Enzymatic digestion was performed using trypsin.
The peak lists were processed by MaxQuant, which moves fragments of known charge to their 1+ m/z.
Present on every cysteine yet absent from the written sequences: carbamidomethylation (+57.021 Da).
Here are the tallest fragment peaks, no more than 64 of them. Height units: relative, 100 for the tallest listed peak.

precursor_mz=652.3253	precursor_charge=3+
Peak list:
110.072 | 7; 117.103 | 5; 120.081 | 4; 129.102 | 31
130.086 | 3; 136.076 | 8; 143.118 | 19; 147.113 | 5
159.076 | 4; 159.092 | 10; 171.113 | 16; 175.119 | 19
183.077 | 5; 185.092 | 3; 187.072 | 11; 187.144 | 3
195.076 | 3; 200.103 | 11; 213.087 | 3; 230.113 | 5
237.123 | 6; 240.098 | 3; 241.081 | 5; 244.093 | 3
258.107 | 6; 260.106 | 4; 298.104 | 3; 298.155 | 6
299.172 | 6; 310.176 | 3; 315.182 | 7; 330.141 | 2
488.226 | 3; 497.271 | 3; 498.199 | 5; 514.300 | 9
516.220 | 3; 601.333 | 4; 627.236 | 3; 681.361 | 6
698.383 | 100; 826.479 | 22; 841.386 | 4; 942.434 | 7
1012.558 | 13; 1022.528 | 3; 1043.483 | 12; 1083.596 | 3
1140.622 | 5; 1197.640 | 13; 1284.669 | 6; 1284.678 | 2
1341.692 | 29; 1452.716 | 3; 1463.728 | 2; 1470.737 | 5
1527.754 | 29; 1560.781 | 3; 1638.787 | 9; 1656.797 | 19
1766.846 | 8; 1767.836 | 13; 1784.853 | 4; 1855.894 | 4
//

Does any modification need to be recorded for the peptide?
No.

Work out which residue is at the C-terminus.
It is arginine (R).

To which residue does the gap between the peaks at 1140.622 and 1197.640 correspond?
The interval measures 57.018 and matches glycine (G), residue mass 57.021.

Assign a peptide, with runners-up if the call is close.
1) VAQEGEGSGGAWKPSPLER | near certain, 99%

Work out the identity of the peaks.
- 143.12: a2
- 159.08: int EG-CO
- 159.09: imm W
- 171.11: b2
- 175.12: y1
- 185.09: int PS
- 187.07: int EG
- 200.10: int AQ
- 230.11: int QE-CO
- 240.10: int QE-H2O
- 244.09: int GEG
- 258.11: int QE
- 299.17: b3
- 315.18: int WK
- 497.27: y4-NH3
- 514.30: y4
- 601.33: y5
- 681.36: y6-NH3
- 698.38: y6
- 826.48: y7
- 1012.56: y8
- 1083.60: y9
- 1140.62: y10
- 1197.64: y11
- 1284.67: y12
- 1341.69: y13
- 1452.72: y14-H2O
- 1470.74: y14
- 1527.75: y15
- 1638.79: y16-H2O
- 1656.80: y16
- 1766.85: y17-H2O
- 1767.84: y17-NH3
- 1784.85: y17
- 1855.89: y18